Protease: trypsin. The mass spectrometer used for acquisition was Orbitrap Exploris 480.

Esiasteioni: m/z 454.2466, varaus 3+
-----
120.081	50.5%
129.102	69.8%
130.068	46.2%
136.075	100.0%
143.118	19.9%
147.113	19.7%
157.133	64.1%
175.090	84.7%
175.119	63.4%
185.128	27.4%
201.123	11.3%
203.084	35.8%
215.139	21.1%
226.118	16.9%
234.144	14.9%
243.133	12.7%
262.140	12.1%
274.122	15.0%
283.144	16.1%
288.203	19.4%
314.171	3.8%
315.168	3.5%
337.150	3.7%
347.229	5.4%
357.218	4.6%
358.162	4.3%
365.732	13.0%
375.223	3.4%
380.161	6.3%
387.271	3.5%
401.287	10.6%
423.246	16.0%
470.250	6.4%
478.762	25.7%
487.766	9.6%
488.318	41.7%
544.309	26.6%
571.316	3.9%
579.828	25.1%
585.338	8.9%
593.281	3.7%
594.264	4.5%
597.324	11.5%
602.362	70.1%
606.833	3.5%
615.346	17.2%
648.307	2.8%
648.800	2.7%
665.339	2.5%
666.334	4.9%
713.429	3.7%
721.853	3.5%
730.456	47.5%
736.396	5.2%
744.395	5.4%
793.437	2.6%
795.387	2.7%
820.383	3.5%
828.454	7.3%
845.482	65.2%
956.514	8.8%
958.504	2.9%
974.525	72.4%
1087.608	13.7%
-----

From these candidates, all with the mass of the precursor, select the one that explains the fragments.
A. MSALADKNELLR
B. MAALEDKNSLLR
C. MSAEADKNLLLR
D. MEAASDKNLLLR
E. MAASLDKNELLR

The answer is B.

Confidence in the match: high, 99%
Fragment assignments:
| m/z | ion |
|---|---|
| 157.133 | internal AL-CO |
| 175.090 | a2 |
| 175.119 | y1 |
| 185.128 | internal AL |
| 201.123 | internal SL |
| 203.084 | b2 |
| 215.139 | internal LE-CO |
| 243.133 | internal LE |
| 274.122 | b3 |
| 288.203 | y2 |
| 314.171 | internal ALE |
| 315.168 | internal NSL |
| 357.218 | y6-NH3²⁺ |
| 358.162 | internal LED |
| 365.732 | y6²⁺ |
| 401.287 | y3 |
| 423.246 | y7²⁺ |
| 478.762 | y8-H2O²⁺ |
| 487.766 | y8²⁺ |
| 488.318 | y4 |
| 544.309 | y9²⁺ |
| 571.316 | y10-NH3²⁺ |
| 579.828 | y10²⁺ |
| 585.338 | y5-NH3 |
| 602.362 | y5 |
| 606.833 | y11-NH3²⁺ |
| 615.346 | y11²⁺ |
| 713.429 | y6-NH3 |
| 730.456 | y6 |
| 828.454 | y7-NH3 |
| 845.482 | y7 |
| 956.514 | y8-H2O |
| 974.525 | y8 |
| 1087.608 | y9 |